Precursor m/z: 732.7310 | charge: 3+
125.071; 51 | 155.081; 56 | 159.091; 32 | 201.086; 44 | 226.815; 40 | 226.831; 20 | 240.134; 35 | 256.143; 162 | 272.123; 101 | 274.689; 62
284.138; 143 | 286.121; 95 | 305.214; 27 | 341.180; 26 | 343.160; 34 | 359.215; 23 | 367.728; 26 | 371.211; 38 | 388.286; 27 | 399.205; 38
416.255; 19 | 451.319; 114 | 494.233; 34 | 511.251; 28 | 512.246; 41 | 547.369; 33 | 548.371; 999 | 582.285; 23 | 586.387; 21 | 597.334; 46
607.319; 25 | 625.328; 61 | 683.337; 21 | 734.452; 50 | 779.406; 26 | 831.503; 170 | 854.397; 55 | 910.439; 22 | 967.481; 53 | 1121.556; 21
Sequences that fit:
1. AEAAPAATGGGIPGMLPWPK(+304.21) (prob. 99%)
Chemical formula: C94[13C]7H159N23[15N]2O27S | Precursor error: -1.0 ppm | Bond coverage: 13 of 19 | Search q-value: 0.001 | Neutral mass: 2195.171 Da
Annotated peaks: 451.32 [y1], 548.37 [y2], 274.69 [y2(2+)], 734.45 [y3], 367.73 [y3(2+)], 831.50 [y4], 416.26 [y4(2+)], 201.09 [b2], 272.12 [b3], 343.16 [b4], 511.25 [b6], 582.29 [b7], 683.34 [b8], 854.40 [b11], 967.48 [b12], 1121.56 [b14], 359.22 [y3-NH3(2+)], 155.08 [int. PG], 240.13 [int. AAP], 256.14 [int. PW-CO], 284.14 [int. PW], 286.12 [int. PGM], 341.18 [int. PAAT], 399.21 [int. IPGM], 159.09 [immonium W], 305.21 [intact tag]

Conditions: Peptides were produced with trypsin as the protease. Acquisition instrument: Orbitrap Fusion Lumos.